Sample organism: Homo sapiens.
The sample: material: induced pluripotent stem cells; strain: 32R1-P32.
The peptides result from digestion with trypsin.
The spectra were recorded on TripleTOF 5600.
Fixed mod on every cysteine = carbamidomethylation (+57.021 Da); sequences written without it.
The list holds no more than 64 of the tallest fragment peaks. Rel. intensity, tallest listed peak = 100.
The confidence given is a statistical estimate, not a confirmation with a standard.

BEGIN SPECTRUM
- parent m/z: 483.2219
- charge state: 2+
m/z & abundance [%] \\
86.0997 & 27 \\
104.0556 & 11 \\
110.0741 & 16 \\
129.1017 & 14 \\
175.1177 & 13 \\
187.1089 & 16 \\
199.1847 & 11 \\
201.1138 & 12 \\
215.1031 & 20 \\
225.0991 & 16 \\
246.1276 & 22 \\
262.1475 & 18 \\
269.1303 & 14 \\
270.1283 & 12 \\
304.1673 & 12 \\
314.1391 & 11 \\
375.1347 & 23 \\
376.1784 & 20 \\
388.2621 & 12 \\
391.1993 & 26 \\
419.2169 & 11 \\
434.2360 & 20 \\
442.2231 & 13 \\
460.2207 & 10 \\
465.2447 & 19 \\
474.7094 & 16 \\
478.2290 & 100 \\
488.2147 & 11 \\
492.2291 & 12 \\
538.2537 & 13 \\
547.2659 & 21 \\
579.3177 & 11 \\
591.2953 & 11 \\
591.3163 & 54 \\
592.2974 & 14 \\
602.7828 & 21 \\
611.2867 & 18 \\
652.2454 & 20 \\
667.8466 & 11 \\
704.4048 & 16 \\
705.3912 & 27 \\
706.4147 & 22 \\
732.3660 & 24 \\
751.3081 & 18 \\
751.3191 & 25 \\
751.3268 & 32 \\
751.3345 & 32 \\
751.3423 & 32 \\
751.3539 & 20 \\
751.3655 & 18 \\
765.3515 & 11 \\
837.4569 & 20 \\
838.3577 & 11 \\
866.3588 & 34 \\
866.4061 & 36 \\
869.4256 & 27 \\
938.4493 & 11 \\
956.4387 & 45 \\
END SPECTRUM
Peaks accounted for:
* 175.1177 = y1
* 304.1673 = y2
* 391.1993 = y3
* 478.2290 = y4
* 591.3163 = y5
* 751.3423 = y6
* 376.1784 = y6++
* 866.3588 = y7
* 215.1031 = b2
* 375.1347 = b3
* 488.2147 = b4
* 460.2207 = y4-H2O
* 187.1089 = a2
* 474.7094 = parent-NH3++
Plausible peptides:
1. VDCLSSER (0.99)
Matched intensity: 32% | Backbone bonds with an ion: 7 of 7 | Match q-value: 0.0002 | Protein's organism: Homo sapiens | Precursor neutral mass: 964.429 Da | Stretches of unproven order: none